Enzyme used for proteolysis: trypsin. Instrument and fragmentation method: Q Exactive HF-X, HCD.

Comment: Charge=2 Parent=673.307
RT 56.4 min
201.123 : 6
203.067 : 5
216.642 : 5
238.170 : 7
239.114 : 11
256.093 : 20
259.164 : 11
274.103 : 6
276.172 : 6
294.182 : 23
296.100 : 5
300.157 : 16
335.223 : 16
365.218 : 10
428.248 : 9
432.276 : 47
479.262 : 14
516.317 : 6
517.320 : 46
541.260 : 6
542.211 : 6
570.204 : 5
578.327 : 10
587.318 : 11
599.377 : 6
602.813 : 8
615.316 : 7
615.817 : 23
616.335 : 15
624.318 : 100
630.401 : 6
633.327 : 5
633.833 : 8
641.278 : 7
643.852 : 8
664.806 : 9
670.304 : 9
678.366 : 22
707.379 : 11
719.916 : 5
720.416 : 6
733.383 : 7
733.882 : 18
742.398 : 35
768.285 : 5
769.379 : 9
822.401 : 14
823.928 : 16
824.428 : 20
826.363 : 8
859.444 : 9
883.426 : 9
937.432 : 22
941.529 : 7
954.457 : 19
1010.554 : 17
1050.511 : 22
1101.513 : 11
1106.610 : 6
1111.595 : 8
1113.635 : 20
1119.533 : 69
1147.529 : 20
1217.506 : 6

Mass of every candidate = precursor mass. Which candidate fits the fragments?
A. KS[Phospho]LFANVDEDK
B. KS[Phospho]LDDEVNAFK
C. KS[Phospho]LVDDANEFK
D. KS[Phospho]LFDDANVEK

B, that is, KS[Phospho]LDDEVNAFK. Matched b and y ions: 4 for A, 11 for B, 5 for C and 4 for D.

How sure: near certain, 99%
Ions assigned: y2 294.182, y3 365.218, y4 479.262, y5 578.327, y6 707.379, y7 822.401, y8 937.432, y9 1050.511, y10 1217.506, b2 296.100, b6 768.285, y2-H2O 276.172, y10-H3PO4 1119.533, b5-H3PO4 541.260, b6-H3PO4 670.304, b7-H3PO4 769.379, b8-H3PO4 883.426, b9-H3PO4 954.457, b10-H3PO4 1101.513, prec-H3PO4++ 624.318